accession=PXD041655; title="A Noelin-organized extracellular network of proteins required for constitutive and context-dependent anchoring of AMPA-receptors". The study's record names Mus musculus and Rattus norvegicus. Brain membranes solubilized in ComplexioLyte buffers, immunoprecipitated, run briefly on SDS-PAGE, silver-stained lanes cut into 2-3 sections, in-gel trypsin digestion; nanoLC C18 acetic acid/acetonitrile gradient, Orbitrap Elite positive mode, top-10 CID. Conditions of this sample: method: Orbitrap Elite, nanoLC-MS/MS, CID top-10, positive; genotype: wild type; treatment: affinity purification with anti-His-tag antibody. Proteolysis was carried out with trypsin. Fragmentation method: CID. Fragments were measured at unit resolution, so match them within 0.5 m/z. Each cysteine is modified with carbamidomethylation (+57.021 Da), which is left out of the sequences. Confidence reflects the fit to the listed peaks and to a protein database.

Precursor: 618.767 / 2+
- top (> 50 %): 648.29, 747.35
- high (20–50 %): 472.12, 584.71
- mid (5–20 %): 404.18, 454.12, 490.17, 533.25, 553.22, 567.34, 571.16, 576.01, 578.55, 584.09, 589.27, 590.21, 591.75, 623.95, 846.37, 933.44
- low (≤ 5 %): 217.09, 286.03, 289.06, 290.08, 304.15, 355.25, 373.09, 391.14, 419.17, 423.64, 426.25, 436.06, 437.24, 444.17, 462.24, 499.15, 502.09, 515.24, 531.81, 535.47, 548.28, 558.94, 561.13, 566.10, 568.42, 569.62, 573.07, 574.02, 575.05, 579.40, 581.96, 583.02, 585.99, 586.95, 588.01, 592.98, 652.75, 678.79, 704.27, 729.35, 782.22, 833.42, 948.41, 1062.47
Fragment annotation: 286.03 = b3-H2O, 289.06 = y3, 304.15 = b3, 373.09 = b4-H2O, 391.14 = b4, 404.18 = y4, 462.24 = a5, 472.12 = b5-H2O, 490.17 = b5, 531.81 = y10²⁺, 533.25 = y5, 571.16 = b6-H2O, 589.27 = b6, 590.21 = b6 isotope, 648.29 = y6, 704.27 = b7, 729.35 = y7-H2O, 747.35 = y7, 846.37 = y8, 933.44 = y9, 948.41 = b9
Leading candidate: SSESVVDEDGGR
Certainty: 0.99
Close rivals: none
Mods: none | Calculated mass: 1235.5266 Da | Share of listed intensity explained: 59% | Cleavages seen: 8 of 11 | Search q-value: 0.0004